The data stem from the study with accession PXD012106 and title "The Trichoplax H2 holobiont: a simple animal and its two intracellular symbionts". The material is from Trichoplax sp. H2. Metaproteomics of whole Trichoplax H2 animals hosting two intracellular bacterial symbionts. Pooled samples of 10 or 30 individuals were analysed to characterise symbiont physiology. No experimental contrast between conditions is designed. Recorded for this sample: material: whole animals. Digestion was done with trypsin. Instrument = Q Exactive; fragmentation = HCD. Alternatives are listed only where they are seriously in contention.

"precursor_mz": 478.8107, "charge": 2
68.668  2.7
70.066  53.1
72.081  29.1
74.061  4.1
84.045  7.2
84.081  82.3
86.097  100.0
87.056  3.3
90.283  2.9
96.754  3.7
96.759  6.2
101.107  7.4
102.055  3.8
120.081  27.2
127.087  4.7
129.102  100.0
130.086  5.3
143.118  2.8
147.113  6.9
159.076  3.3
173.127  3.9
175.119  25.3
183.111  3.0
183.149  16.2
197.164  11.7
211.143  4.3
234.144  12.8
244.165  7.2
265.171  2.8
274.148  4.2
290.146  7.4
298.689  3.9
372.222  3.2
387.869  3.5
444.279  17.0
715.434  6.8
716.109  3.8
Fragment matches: 70.066 [imm P], 84.081 [imm K-NH3], 86.097 [imm L/I], 101.107 [a1], 129.102 [y1-H2O], 130.086 [y1-NH3], 147.113 [y1], 234.144 [y2], 444.279 [y4], 715.434 [y7]
Putative IDs:
- KILSAPLSK: 0.98
Elemental formula: C44H81N11O12
Theoretical neutral mass: 955.6066 Da
Mass error: +0.2 ppm
Explained intensity: 66%
Bond coverage: 4 of 8
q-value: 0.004
Protein match: KOW domain-containing protein (TRIADDRAFT_63355, B3S343)
Order not fixed by the main ion series: K1-I2, L3-A5, P6-L7